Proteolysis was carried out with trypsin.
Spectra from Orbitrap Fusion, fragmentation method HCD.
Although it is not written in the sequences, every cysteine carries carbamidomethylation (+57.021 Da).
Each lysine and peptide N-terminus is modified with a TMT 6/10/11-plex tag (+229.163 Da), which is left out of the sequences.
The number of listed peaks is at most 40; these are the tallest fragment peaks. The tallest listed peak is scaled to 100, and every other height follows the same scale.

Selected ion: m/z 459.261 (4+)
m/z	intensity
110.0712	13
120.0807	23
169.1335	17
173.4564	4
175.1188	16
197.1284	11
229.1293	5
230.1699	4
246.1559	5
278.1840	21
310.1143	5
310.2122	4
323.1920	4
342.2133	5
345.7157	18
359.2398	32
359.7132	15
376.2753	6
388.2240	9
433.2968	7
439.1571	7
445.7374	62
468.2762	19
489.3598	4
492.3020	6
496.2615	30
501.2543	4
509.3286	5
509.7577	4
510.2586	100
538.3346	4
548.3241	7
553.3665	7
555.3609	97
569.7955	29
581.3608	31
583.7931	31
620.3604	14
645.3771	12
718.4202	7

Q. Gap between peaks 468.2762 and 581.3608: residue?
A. A difference of 113.0846 is observed; it matches leucine or isoleucine (L/I), residue mass 113.0841.

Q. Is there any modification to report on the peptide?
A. No modification to report.

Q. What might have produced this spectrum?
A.
1) THLHGDEFLPVLAR, 0.99

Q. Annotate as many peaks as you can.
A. 110.0712 = imm. H, 120.0807 = imm. F, 169.1335 = internal PV-CO, 175.1188 = y1, 197.1284 = internal PV, 229.1293 = y2-NH3, 230.1699 = cleaved tag, 246.1559 = y2, 278.1840 = y5^2, 310.1143 = internal HGD, 310.2122 = internal LPV, 342.2133 = y3-NH3, 359.2398 = y3, 359.7132 = b4^2, 388.2240 = b5^2, 439.1571 = internal HGDE, 445.7374 = b6^2, 468.2762 = b2, 501.2543 = b7-H2O^2, 510.2586 = b7^2, 538.3346 = y5-NH3, 553.3665 = a3, 555.3609 = y5, 581.3608 = b3, 583.7931 = b8^2, 718.4202 = b4